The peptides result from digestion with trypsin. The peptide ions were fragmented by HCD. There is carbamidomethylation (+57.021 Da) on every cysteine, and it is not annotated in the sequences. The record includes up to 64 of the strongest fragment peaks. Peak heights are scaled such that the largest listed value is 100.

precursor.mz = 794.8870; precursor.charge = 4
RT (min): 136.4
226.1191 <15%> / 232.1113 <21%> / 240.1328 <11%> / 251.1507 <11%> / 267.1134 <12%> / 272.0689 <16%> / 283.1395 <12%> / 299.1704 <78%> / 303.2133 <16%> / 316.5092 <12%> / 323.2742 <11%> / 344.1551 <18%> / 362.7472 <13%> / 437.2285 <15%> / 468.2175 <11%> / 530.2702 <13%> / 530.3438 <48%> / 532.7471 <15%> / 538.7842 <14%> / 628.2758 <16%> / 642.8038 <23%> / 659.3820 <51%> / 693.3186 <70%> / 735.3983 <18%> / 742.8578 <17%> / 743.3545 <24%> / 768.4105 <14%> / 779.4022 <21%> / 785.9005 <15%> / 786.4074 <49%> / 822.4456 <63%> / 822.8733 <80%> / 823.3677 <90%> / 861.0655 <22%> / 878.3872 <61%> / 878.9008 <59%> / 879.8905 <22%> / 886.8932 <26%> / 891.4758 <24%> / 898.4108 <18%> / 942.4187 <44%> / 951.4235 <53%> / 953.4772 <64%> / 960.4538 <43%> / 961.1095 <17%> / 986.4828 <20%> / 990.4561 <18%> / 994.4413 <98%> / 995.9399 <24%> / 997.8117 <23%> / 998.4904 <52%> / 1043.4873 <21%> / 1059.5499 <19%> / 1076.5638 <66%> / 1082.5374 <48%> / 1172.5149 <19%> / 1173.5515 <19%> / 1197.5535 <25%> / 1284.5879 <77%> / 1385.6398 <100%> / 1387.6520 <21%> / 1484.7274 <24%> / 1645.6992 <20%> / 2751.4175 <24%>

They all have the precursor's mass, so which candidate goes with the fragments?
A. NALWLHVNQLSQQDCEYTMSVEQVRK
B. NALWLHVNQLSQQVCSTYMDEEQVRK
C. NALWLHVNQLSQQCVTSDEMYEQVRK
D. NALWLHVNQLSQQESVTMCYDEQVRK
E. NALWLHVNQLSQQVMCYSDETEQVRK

C

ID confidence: 99%
Interpreted peaks: 251.1507 = int. LH | 299.1704 = b3 | 303.2133 = y2 | 344.1551 = int. SQQ | 437.2285 = int. WLH | 468.2175 = b4-NH3 | 530.2702 = b9-NH3^2 | 530.3438 = y4 | 538.7842 = b9^2 | 642.8038 = y10^2 | 659.3820 = y5 | 693.3186 = y11^2 | 735.3983 = b6 | 742.8578 = y12^2 | 743.3545 = y12^2 iso1 | 822.4456 = y6 | 822.8733 = y13^2 | 823.3677 = y13^2 iso1 | 878.3872 = y14-NH3^2 | 886.8932 = y14^2 | 942.4187 = y15-NH3^2 | 953.4772 = y7 | 994.4413 = y16^2 | 997.8117 = y24^3 | 1059.5499 = b9-NH3 | 1076.5638 = b9 | 1082.5374 = y8 | 1197.5535 = y9 | 1284.5879 = y10 | 1385.6398 = y11 | 1484.7274 = y12